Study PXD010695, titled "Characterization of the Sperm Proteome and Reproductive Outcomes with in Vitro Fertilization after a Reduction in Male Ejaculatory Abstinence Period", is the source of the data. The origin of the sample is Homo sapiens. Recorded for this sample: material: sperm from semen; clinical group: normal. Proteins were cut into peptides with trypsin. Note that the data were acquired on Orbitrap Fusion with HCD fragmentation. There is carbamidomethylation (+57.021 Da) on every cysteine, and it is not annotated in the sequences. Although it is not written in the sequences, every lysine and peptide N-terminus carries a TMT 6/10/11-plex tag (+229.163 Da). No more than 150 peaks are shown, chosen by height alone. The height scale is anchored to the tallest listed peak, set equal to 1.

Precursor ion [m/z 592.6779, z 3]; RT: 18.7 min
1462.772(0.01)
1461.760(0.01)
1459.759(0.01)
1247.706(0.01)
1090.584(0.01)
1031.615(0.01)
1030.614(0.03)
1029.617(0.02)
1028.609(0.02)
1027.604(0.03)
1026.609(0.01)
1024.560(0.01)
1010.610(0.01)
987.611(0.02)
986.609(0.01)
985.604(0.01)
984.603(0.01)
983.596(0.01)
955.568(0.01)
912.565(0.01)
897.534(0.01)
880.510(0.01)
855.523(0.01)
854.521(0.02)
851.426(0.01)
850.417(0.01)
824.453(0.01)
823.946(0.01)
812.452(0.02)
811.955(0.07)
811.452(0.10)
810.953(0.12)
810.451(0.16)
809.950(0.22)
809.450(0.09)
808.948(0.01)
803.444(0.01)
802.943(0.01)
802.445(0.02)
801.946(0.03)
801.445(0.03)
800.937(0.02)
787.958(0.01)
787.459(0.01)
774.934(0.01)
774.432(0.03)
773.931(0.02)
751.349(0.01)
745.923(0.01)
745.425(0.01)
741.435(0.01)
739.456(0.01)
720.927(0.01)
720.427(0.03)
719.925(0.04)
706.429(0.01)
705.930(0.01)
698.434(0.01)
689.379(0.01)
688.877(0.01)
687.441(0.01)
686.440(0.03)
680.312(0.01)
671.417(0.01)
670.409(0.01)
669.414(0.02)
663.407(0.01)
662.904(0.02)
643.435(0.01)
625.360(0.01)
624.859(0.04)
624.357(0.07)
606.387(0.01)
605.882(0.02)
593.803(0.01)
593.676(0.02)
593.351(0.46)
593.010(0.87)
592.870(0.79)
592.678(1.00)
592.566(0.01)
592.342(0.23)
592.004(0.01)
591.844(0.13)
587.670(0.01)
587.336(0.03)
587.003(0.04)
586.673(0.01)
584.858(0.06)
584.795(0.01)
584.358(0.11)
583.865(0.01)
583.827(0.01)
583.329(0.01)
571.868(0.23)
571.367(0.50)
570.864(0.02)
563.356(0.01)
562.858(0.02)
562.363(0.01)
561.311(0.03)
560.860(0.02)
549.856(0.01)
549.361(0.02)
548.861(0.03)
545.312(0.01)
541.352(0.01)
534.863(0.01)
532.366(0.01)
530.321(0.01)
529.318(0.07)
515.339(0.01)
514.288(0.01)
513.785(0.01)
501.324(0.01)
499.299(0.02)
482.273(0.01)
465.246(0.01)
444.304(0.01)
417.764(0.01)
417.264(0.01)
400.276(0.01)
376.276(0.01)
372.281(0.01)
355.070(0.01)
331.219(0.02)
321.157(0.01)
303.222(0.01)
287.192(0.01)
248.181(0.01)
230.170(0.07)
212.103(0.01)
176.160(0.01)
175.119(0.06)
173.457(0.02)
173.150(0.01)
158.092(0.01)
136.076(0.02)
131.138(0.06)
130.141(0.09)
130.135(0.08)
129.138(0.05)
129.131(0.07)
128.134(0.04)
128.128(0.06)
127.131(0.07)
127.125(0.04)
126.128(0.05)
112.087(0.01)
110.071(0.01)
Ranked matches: {"GLEPLKNNNYR": "99%"}
PTMs: only the fixed ones | Elemental formula: C73[13C]8H132N20[15N]2O22 | Calculated monoisotopic mass: 1775.0096 Da | Precursor mass error: +1.3 ppm | Bond coverage: 9 of 10 | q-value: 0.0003 | Protein match: Glutamate--cysteine ligase catalytic subunit (GCLC, P48506) | Position in protein: 313-323 | Precursor neutral mass: 1775.012 Da | Order not fixed by the main ion series: P4-L5
Marked peaks: 592.678 precursor(3+) | 593.010 precursor(3+) iso1 | 130.141 reporter | 130.135 reporter | 129.131 reporter | 127.131 reporter | 624.357 y8(2+) | 529.318 b3 | 230.170 tag ion | 131.138 reporter | 128.128 reporter | 175.119 y1 | 129.138 reporter | 126.128 reporter | 127.125 reporter | 128.134 reporter | 587.003 precursor-NH3(3+) | 624.859 y8(2+) iso1 | 719.925 b9(2+) | 587.336 precursor-NH3(3+) iso1 | 548.861 b6(2+) | 720.427 b9(2+) iso1 | 662.904 b8(2+) | 136.076 immonium Y | 549.361 b6(2+) iso1 | 605.882 b7(2+) | 400.276 b2 | 587.670 precursor-NH3(3+) iso2 | 625.360 y8(2+) iso2 | 586.673 precursor-H2O(3+) | 530.321 b3 iso1 | 663.407 b8(2+) iso1 | 287.192 b1 | 680.312 y5 | 688.877 y9(2+) | 745.425 y10(2+) | 720.927 b9(2+) iso2 | 372.281 a2 | 158.092 y1-NH3 | 321.157 y2-NH3 | 606.387 b7(2+) iso1 | 739.456 b5 | 501.324 a3 | 112.087 immonium R-NH3 | 689.379 y9(2+) iso1 | 1247.706 y8 | 745.923 y10(2+) iso1